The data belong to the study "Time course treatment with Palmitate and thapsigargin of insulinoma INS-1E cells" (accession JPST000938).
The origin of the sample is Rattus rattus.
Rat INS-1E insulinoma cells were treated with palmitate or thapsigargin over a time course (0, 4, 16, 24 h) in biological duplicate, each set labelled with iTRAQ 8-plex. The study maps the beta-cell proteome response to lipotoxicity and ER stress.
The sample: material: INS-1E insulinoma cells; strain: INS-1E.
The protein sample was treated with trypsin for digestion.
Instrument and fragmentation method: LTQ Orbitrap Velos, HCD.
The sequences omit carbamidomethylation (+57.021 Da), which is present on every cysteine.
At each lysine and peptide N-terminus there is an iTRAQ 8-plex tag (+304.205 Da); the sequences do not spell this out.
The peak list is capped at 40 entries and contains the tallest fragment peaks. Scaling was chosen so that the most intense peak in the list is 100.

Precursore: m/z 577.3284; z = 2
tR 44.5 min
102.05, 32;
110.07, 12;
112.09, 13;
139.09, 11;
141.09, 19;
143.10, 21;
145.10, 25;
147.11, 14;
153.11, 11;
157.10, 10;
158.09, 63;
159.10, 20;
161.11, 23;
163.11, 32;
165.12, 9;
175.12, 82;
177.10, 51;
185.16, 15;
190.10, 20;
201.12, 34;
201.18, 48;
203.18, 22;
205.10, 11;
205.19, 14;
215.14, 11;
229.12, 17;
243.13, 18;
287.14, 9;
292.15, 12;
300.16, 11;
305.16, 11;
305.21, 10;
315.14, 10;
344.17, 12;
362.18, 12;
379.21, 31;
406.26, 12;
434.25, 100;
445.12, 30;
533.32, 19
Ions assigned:
m/z 102.05: E immonium
m/z 112.09: R-NH3 immonium
m/z 158.09: y1-NH3
m/z 175.12: y1
m/z 300.16: int(LEG)
m/z 305.16: y2-NH3
m/z 305.21: intact tag
m/z 362.18: y3-NH3
m/z 379.21: y3
m/z 406.26: a1
m/z 434.25: b1
m/z 533.32: b2
Interpretation: EVLEGFR [secure, 98%]
Modified residues: only the fixed ones; Precursor error: -2.0 ppm; Matched intensity: 42%; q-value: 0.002